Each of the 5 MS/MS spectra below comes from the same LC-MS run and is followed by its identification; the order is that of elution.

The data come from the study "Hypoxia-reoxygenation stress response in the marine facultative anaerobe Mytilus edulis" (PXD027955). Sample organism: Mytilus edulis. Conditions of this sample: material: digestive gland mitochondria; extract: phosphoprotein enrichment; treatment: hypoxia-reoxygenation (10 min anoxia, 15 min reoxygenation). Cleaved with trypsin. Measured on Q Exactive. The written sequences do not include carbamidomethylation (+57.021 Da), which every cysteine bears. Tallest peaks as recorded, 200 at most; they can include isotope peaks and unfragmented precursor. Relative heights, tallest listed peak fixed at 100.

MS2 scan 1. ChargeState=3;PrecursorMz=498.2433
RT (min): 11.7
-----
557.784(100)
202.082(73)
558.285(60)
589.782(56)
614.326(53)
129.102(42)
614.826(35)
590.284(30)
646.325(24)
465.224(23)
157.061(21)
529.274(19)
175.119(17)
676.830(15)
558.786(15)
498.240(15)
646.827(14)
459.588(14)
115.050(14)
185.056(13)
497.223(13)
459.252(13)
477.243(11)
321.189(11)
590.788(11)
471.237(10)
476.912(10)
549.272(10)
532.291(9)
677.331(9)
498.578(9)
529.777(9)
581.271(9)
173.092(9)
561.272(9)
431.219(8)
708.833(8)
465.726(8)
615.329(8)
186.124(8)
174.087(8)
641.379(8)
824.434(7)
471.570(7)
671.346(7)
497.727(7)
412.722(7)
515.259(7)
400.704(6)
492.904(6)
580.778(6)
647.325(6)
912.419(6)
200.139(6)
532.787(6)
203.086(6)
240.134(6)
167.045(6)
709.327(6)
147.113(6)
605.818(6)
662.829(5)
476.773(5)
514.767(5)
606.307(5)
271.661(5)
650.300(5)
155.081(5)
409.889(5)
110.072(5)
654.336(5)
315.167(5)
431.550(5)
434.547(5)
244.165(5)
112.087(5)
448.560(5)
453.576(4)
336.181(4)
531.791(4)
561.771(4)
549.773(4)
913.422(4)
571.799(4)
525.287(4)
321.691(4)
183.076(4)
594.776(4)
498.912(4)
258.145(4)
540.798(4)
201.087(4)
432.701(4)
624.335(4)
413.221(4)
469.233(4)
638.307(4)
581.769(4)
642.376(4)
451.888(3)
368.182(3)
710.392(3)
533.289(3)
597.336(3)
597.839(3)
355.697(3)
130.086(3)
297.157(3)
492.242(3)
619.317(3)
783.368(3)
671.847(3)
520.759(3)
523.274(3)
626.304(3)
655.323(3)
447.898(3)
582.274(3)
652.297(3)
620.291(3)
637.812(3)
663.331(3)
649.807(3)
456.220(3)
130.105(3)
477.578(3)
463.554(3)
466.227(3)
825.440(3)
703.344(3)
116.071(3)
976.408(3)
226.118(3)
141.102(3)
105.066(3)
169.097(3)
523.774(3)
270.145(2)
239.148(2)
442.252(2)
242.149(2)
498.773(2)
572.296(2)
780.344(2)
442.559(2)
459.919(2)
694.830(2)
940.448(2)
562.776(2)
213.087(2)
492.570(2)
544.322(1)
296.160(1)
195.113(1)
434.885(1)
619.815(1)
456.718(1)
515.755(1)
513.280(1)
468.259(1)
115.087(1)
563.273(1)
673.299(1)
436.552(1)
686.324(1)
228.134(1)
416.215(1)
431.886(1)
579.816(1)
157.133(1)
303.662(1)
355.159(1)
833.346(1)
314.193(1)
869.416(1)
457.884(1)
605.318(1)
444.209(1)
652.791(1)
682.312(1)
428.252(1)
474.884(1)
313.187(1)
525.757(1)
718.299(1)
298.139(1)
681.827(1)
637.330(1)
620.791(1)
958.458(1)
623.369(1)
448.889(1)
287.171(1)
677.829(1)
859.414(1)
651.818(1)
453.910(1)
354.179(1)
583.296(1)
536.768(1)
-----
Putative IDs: {"SNLGKEEEM(ox)QRR": "near certain"}
Precursor neutral mass: 1491.708 Da
Peak annotations:
ion	m/z
y9-CH4SO^2	557.784
b2	202.082
y9-CH4SO^2 isotope	558.285
y9^2	589.782
y10-CH4SO^2	614.326
y10-CH4SO^2 isotope	614.826
y9^2 isotope	590.284
y10^2	646.325
y8-CH4SO^2	529.274
y1	175.119
y9-CH4SO^2 2nd isotope	558.786
y10^2 isotope	646.827
b2-NH3	185.056
precursor-CH4SO^3 isotope	477.243
y9^2 2nd isotope	590.788
precursor-CH4SO^3	476.912
y8-CH4SO^2 isotope	529.777
y9-NH3^2	581.271
y8^2	561.272
y10^3	431.219
y10-CH4SO^2 2nd isotope	615.329
a2	174.087
y11-CH4SO^2	671.346
y6-CH4SO^2	400.704
y9-H2O^2	580.778
y10^2 2nd isotope	647.325
b2 isotope	203.086
y4-CH4SO^2	271.661
b3	315.167
y10^3 isotope	431.550
Imm-R-NH3	112.087
y5-CH4SO^2	336.181
y8^2 isotope	561.771
y6^2	432.701
y11^3	469.233
y9-NH3^2 isotope	581.769
y5^2	368.182
b3-H2O	297.157
precursor-H2O^3	492.242
y11-CH4SO^2 isotope	671.847
y9-NH3^2 2nd isotope	582.274
y10-NH3^2	637.812
precursor-CH4SO^3 2nd isotope	477.578
y11^2	703.344
y7-NH3	976.408
y3-NH3	442.252
y11-NH3^2	694.830
precursor-NH3^3	492.570
y10^3 2nd isotope	431.886
y4^2	303.662
b4-NH3	355.159
y2-NH3	314.193
b8^2	444.209
int. LGKE	428.252
b3-NH3	298.139
a3	287.171
b4-H2O	354.179

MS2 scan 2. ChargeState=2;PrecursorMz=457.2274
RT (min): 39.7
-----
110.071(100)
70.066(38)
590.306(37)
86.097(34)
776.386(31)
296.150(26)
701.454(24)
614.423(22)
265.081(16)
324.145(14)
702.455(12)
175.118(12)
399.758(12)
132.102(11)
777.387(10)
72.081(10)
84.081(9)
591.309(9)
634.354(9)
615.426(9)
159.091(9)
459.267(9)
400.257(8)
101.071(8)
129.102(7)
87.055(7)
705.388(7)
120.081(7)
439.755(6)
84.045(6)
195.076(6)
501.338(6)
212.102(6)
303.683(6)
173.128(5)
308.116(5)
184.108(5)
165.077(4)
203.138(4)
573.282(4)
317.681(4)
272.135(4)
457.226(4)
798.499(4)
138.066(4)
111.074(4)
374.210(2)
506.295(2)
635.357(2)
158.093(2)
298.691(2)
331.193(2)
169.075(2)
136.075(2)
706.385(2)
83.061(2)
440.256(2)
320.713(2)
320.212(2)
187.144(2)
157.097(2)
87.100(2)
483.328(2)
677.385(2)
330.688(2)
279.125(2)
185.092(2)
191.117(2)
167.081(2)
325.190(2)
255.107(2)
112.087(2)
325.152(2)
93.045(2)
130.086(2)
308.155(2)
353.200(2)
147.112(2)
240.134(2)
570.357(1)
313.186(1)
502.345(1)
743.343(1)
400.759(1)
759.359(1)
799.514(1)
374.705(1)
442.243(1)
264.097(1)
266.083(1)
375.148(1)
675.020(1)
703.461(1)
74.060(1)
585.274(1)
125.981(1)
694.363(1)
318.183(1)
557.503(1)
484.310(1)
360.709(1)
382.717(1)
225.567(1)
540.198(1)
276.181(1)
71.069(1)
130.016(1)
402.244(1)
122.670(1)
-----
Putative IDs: {"HWMGLNR": "near certain"}
Precursor neutral mass: 912.440 Da
Peak annotations:
ion	m/z
Imm-H	110.071
y5	590.306
Imm-L/I	86.097
y6	776.386
a2	296.150
b2	324.145
y1	175.118
y6 isotope	777.387
y5 isotope	591.309
Imm-W	159.091
y4	459.267
Imm-N	87.055
y5-NH3	573.282
y2-NH3	272.135
precursor^2	457.226
Imm-H isotope	111.074
y1-NH3	158.093
Imm-L/I isotope	87.100
Imm-R-NH3	112.087
y6-NH3	759.359
y4-NH3	442.243
int. WMG	375.148
y3	402.244

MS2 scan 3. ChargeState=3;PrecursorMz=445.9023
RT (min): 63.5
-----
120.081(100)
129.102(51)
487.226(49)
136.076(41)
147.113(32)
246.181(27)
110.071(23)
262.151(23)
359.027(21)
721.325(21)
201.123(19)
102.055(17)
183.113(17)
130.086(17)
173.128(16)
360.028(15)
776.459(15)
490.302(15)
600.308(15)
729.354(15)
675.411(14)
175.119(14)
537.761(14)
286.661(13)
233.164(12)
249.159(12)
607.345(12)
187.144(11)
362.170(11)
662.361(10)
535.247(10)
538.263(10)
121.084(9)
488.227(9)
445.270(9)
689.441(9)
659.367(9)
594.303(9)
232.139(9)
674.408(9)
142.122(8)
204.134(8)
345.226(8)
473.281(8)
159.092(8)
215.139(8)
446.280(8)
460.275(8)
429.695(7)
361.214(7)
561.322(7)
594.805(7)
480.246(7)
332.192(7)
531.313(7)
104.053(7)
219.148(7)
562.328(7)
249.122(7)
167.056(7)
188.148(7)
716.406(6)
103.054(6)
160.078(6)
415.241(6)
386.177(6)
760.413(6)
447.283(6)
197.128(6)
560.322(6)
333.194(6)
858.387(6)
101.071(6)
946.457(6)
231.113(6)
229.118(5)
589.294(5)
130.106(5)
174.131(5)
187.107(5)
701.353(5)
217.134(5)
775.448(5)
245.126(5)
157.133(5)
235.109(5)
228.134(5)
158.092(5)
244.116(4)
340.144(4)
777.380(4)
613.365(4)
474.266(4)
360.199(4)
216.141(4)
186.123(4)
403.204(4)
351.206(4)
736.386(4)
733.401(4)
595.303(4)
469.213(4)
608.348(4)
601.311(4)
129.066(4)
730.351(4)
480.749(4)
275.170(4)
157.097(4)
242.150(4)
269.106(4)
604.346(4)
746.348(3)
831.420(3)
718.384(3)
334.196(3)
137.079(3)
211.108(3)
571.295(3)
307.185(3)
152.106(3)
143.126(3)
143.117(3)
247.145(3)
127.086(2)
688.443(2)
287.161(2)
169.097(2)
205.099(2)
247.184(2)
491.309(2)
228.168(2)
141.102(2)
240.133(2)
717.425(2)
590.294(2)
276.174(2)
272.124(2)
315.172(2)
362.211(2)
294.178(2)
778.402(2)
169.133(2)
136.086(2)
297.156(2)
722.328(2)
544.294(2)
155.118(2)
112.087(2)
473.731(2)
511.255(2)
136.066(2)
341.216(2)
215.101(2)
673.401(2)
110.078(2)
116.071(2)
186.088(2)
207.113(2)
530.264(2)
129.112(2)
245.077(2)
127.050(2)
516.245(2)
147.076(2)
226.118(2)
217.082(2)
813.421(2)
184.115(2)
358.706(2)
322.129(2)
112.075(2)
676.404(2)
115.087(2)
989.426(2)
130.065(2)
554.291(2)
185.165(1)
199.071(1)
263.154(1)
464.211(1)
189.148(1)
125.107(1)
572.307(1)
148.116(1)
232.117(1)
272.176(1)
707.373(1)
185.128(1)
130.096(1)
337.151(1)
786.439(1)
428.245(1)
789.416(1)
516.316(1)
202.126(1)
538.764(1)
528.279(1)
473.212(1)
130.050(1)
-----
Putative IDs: {"TGRGDIEFVDVK": "near certain"}
Precursor neutral mass: 1334.685 Da
Peak annotations:
ion	m/z
Imm-F	120.081
y1-H2O	129.102
b5	487.226
y1	147.113
y2	246.181
Imm-E	102.055
y1-NH3	130.086
b6	600.308
b7	729.354
y5	607.345
int. FVD	362.170
Imm-F isotope	121.084
b5 isotope	488.227
y4	460.275
int. GRGD	386.177
a7	701.353
b5-H2O^2	235.109
b3^2	158.092
b5^2	244.116
y6	736.386
b5-H2O	469.213
y5 isotope	608.348
b6 isotope	601.311
b7 isotope	730.351
y2 isotope	247.184
y2-H2O	228.168
Imm-R-NH3	112.087
Imm-R	129.112
y1 isotope	148.116
Probable co-eluting peptide: IYAMHWASDSR (3+, m/z 446.21): y1 175.119, y2 262.151, y4 464.211, y5 535.247, y6 721.325, y7 858.387, y8 989.426

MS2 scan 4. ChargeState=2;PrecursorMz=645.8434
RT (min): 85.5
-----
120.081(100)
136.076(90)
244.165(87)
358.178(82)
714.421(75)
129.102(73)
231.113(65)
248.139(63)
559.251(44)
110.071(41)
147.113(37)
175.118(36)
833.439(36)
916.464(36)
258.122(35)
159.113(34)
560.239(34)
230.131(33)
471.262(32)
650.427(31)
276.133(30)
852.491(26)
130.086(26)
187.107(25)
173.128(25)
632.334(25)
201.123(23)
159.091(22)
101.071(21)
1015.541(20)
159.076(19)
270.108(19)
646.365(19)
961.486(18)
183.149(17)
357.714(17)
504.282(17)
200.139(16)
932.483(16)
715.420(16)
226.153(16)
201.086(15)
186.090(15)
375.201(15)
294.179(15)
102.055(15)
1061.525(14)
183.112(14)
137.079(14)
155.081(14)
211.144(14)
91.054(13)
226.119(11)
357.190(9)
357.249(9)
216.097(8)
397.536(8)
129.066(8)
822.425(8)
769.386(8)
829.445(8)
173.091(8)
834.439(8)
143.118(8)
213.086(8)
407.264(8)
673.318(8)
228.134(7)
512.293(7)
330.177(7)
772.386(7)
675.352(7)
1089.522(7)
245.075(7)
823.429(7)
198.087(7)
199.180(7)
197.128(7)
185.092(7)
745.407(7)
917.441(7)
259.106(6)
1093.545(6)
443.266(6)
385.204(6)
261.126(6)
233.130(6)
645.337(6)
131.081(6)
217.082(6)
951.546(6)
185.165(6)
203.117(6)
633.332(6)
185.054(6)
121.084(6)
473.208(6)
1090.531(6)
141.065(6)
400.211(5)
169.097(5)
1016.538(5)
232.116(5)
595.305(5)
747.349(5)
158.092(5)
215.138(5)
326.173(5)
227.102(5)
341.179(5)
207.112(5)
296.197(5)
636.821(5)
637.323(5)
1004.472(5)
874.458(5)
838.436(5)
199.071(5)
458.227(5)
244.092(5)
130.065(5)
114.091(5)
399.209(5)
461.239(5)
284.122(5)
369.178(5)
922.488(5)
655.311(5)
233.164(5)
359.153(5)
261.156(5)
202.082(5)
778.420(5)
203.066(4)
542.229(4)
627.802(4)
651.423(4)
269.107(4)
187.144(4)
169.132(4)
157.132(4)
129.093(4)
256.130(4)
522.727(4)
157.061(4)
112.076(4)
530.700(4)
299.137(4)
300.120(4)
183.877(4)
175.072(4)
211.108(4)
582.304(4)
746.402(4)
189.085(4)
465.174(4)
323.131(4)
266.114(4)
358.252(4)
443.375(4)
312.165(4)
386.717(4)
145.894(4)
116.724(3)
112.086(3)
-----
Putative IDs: {"QFVSDPIM(ox)IPK": "near certain"}
Precursor neutral mass: 1289.672 Da
Peak annotations:
ion	m/z
Imm-F	120.081
y2	244.165
b3-NH3	358.178
y6	714.421
y1-H2O	129.102
a2	248.139
b5-H2O	559.251
y1	147.113
b2-H2O	258.122
b5-NH3	560.239
int. PIM(ox)I	471.262
b2	276.133
y1-NH3	130.086
a1	101.071
y9	1015.541
y6^2	357.714
y4	504.282
y6 isotope	715.420
y2-H2O	226.153
b3	375.201
b3-H2O	357.190
y3	357.249
b7-H2O	769.386
y7	829.445
b2-NH3	259.106
y9-CH4SO	951.546
Imm-F isotope	121.084
int. DPIM(ox)	473.208
y9 isotope	1016.538
int. DPI	326.173
int. SDP	300.120
y3 isotope	358.252

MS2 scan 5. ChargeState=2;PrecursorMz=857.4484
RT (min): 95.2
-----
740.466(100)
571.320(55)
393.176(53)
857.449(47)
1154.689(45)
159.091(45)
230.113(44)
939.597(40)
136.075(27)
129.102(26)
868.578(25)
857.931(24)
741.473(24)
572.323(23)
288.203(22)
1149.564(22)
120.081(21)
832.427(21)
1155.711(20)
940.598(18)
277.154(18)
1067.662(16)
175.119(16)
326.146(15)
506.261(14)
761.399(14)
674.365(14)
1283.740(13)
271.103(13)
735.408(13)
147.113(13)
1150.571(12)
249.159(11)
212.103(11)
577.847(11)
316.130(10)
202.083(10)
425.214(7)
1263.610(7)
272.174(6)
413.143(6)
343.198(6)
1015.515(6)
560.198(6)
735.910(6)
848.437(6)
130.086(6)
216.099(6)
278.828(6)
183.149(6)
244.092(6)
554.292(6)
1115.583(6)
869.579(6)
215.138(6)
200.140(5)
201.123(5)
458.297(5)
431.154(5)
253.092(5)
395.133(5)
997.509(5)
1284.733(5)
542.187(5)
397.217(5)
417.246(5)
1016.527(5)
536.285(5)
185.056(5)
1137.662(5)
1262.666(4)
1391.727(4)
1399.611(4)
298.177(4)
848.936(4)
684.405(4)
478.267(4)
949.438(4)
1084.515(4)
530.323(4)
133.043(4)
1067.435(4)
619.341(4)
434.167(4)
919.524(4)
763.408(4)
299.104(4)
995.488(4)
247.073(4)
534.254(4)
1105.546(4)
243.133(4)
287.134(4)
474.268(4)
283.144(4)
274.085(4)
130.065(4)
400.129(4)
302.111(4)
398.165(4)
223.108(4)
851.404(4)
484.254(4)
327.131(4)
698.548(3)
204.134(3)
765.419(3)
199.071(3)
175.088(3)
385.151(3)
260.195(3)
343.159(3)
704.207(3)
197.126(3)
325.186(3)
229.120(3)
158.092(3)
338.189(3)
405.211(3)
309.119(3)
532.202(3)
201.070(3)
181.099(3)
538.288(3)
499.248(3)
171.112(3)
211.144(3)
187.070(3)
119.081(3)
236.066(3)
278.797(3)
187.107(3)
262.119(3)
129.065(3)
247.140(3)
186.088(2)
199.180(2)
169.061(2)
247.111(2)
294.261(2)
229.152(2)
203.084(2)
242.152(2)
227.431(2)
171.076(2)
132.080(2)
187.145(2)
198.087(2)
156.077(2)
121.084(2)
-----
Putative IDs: {"EDWESQAKPIIELR": "near certain"}
Precursor neutral mass: 1712.882 Da
Peak annotations:
ion	m/z
y6	740.466
precursor^2	857.449
y10	1154.689
Imm-W	159.091
y8	939.597
y6 isotope	741.473
y2	288.203
y8 isotope	940.598
y9	1067.662
y1	175.119
y11	1283.740
y12^2	735.408
y10^2	577.847
b3-H2O	413.143
b4	560.198
y12^2 isotope	735.910
precursor-H2O^2	848.437
b3	431.154
y11 isotope	1284.733
b4-H2O	542.187
y3	417.246
y10-NH3	1137.662
precursor-H2O^2 isotope	848.936
int. SQA	287.134
y1-NH3	158.092
a4	532.202